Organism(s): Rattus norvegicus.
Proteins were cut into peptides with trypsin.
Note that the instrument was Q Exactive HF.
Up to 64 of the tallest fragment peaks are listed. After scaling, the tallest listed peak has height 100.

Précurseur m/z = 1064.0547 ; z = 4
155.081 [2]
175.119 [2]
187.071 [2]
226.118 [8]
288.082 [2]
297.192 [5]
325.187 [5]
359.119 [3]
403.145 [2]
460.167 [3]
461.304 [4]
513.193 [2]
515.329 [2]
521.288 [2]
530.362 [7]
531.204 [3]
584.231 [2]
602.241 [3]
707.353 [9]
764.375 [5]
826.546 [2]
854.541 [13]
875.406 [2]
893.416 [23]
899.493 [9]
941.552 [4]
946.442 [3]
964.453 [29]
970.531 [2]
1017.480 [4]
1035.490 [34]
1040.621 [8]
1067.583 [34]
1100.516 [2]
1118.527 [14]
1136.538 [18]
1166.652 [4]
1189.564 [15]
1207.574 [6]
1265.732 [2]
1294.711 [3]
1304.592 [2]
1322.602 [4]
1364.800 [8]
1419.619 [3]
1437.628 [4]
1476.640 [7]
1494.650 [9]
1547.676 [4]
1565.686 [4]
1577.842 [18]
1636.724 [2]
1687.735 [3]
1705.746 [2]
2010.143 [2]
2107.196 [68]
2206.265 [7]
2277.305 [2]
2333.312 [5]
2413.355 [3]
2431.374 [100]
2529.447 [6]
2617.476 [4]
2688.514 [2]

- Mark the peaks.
  m/z 155.081: internal PG
m/z 175.119: y1
m/z 187.071: internal EG
m/z 226.118: internal PGA
m/z 288.082: internal DDG
m/z 325.187: internal QVP
m/z 359.119: internal ADDG
m/z 403.145: internal TADD
m/z 515.329: y4
m/z 521.288: b2
m/z 530.362: internal PK[+304.2071]
m/z 707.353: b4
m/z 764.375: b5
m/z 854.541: internal PGAVPK[+304.2071]
m/z 875.406: b6-H2O
m/z 893.416: b6
m/z 899.493: y8
m/z 941.552: internal PK[+304.2071]PWQ
m/z 946.442: b7-H2O
m/z 964.453: b7
m/z 970.531: y9
m/z 1017.480: b8-H2O
m/z 1035.490: b8
m/z 1040.621: internal PK[+304.2071]PWQV
m/z 1067.583: y10
m/z 1118.527: b9-H2O
m/z 1136.538: b9
m/z 1166.652: y11
m/z 1189.564: b10-H2O
m/z 1207.574: b10
m/z 1265.732: y21++
m/z 1294.711: y12
m/z 1304.592: b11-H2O
m/z 1322.602: b11
m/z 1419.619: b12-H2O
m/z 1437.628: b12
m/z 1476.640: b13-H2O
m/z 1494.650: b13
m/z 1547.676: b14-H2O
m/z 1565.686: b14
m/z 1577.842: y14
m/z 1636.724: b15
m/z 1705.746: b16-H2O
m/z 2010.143: y15
m/z 2107.196: y16
m/z 2206.265: y17
m/z 2277.305: y18
m/z 2413.355: y20-H2O
m/z 2431.374: y20
m/z 2617.476: y22
m/z 2688.514: y23

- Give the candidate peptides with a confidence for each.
  [+304.2071]-SEGEGEAATADDGAASVPGAVPK[+304.2071]PWQVPAPASEVQIR 0.99

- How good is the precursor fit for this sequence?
  Calculated m/z 1064.0547 implies an error of 0.0 ppm.

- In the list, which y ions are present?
  y1, y4, y8, y9, y10, y11, y12, y14, y15, y16, y17, y18, y20, y21, y22 and y23.